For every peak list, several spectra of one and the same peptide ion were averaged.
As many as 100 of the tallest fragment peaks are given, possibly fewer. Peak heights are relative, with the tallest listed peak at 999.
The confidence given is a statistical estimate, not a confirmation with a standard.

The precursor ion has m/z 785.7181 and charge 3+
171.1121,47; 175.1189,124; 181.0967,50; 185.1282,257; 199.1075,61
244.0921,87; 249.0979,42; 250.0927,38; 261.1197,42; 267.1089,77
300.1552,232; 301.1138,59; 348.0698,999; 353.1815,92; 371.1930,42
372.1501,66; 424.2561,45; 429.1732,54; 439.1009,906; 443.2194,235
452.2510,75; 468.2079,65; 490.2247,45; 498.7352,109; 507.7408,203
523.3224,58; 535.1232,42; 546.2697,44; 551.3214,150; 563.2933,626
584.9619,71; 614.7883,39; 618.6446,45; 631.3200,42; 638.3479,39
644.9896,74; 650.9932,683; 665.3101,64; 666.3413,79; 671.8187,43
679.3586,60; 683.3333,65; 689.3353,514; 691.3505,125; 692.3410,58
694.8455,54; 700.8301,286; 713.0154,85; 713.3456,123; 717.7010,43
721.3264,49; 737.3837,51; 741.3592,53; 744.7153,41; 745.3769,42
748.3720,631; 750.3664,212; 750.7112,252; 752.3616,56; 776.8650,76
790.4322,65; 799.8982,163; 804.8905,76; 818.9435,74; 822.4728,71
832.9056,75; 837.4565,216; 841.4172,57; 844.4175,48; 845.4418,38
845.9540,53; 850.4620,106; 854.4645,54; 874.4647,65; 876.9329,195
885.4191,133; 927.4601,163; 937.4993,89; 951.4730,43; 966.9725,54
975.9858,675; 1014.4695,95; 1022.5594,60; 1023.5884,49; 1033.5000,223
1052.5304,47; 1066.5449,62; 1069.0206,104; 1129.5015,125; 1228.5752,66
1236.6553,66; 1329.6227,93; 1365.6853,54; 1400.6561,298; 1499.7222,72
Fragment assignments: 175.1189 = y1, 563.2933 = y4, 691.3505 = y5, 748.3720 = y6, 443.2194 = y7++, 1014.4695 = y8, 507.7408 = y8++, 1129.5015 = y9, 1228.5752 = y10, 614.7883 = y10++, 1329.6227 = y11, 665.3101 = y11++, 1400.6561 = y12, 700.8301 = y12++, 1499.7222 = y13, 750.3664 = y13++, 799.8982 = y14++, 185.1282 = b2, 300.1552 = b3, 832.9056 = b16++, 546.2697 = y4-NH3, 498.7352 = y8-H2O++, 741.3592 = y13-H2O++
Interpretation: LADPTAM[Carbamidomethyl]VVATVDEHGQPYQR (fairly high, 95%)
Modifications: carbamidomethylation on M7; Molecular formula: C101H159N29O34S; Calculated mass: 2354.1325 Da; Share of listed intensity explained: 33%; Bond coverage: 14 of 20

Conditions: The origin of the sample is Escherichia coli. Fragmentation was carried out by HCD.